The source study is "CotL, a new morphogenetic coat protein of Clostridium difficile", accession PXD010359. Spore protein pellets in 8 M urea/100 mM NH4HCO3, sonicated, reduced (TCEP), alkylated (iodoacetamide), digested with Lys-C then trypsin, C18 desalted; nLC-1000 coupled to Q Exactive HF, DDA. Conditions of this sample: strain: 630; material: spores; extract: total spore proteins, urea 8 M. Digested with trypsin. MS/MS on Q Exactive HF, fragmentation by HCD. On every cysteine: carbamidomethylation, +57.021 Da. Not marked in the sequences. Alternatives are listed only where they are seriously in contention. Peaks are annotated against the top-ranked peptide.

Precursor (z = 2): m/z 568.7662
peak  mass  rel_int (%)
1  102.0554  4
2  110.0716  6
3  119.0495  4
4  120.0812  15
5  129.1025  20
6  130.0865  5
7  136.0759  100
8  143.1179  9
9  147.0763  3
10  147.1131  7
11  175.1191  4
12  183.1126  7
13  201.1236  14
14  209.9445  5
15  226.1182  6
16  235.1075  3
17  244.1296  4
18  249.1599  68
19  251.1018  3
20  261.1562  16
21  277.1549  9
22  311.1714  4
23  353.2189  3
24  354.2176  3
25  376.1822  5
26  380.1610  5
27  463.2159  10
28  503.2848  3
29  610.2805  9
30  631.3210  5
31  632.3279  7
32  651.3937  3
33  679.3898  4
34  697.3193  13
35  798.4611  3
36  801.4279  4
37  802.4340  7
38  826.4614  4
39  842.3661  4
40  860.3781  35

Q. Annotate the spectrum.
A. [(147.1131, "y1 +K"), (261.1562, "y2 +N"), (376.1822, "y3 +D"), (463.2159, "y4 +S"), (610.2805, "y5 +F"), (697.3193, "y6 +S"), (860.3781, "y7 +Y"), (277.1549, "b2 +YI"), (129.1025, "y1-H2O"), (130.0865, "y1-NH3"), (244.1296, "y2-NH3"), (842.3661, "y7-H2O"), (249.1599, "a2"), (235.1075, "int(SF)"), (251.1018, "int(YS)"), (120.0812, "imm F"), (136.0759, "imm Y")]

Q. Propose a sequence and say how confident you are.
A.
- YIYSFSDNK - 99%

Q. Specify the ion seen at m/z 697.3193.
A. m/z: 697.3193 | Ion: y6 | Description: the last 6 residues (SFSDNK), charge 1+

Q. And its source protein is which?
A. Uncharacterized protein (CD630_27160, Q183F1), residues 55 to 63.

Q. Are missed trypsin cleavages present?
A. Missed sites: 0.